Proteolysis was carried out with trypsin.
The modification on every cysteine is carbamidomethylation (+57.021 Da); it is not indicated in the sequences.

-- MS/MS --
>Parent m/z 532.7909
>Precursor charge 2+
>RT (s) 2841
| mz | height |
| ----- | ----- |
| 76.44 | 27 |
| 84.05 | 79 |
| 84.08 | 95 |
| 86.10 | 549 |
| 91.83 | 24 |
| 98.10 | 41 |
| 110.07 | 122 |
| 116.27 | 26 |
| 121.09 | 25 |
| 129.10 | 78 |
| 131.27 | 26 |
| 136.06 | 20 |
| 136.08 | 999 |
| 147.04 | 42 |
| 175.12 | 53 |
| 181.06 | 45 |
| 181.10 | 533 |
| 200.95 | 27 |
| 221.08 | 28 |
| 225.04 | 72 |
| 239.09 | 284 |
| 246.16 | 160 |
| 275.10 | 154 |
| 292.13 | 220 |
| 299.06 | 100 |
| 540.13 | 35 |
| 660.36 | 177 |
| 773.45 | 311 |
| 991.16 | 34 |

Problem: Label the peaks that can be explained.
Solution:
136.08  Imm-Y
86.10  Imm-L/I
773.45  y7
292.13  b2
660.36  y6
246.16  y2
275.10  b2-NH3
84.05  Imm-E-H2O
175.12  y1

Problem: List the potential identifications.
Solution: YQLTALEAR
Posterior probability: 0.98